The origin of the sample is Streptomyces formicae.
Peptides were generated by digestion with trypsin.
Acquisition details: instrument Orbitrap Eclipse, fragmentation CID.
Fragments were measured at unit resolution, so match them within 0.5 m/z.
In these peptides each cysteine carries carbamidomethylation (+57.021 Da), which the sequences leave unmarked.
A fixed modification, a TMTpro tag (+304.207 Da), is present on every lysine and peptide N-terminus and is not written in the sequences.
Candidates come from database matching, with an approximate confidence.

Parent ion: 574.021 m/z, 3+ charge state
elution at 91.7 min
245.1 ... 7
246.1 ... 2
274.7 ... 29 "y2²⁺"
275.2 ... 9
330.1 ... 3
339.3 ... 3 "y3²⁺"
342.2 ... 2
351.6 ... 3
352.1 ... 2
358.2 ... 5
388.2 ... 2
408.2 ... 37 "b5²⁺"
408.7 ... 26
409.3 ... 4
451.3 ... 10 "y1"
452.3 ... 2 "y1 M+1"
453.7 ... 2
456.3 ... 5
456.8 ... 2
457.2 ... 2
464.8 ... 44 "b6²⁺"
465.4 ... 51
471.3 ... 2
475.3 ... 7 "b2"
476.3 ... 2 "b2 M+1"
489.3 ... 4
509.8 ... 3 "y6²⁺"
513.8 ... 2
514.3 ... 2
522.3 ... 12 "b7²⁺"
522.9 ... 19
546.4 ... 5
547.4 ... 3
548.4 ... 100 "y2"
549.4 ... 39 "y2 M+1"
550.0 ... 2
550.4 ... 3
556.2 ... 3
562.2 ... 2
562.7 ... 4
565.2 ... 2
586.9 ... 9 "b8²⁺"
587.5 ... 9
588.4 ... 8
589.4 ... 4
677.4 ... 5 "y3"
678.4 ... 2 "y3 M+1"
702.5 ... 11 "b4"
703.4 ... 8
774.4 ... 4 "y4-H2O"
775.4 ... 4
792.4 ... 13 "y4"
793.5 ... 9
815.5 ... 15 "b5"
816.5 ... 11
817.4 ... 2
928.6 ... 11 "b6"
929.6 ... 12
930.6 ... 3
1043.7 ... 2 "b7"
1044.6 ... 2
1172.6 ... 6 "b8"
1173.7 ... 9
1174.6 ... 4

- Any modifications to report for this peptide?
  No.

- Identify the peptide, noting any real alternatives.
  GLINLLDEPK
Probability: 99%
Could also be: n/a

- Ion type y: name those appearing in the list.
  y1, y2, y3, y4 and y6.